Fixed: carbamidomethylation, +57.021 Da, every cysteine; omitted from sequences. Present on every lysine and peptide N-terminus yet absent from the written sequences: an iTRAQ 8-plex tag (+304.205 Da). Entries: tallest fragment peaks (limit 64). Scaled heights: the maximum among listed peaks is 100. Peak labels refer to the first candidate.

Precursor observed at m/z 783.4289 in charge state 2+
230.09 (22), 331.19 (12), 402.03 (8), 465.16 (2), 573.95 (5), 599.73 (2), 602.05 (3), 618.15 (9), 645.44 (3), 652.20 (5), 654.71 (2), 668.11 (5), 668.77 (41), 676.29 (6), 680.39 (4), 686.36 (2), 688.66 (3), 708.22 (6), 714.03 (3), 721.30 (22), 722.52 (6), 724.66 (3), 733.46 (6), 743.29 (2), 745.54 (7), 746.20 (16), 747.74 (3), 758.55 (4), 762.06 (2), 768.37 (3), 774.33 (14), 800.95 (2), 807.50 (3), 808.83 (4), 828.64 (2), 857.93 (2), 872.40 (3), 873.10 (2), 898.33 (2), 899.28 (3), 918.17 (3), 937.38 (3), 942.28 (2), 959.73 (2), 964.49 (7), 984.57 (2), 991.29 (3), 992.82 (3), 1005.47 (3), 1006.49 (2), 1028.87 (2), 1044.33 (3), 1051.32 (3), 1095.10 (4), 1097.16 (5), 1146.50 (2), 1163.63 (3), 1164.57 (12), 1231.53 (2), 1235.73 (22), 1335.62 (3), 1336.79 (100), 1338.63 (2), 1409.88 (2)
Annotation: [(230.09, "y2"), (331.19, "y3"), (680.39, "b3"), (774.33, "precursor-H2O²⁺"), (964.49, "b6"), (1164.57, "b8"), (1235.73, "b9"), (1336.79, "b10")]
Candidates, best first:
1) FVENGISIATPN, probability 99%
Modified residues: only the fixed ones | Theoretical neutral mass: 1564.8404 Da | Explained intensity: 43% | Bond coverage: 5 of 11 | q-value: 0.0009 | Source protein: Homoserine dehydrogenase (HOM6, P31116) | Protein positions: 105-116 | Organism: Saccharomyces cerevisiae | Observed mass: 1564.843 Da | Termini: one end was not made by the enzyme | Residues the ladder does not order: F1-E3, N4-I6, S7-I8, P11-N12

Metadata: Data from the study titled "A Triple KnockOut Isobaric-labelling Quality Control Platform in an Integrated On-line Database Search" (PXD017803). Organism of origin: Saccharomyces cerevisiae. The protein sample was treated with trypsin for digestion. Acquired with CID fragmentation. Fragment tolerance: 0.5 m/z.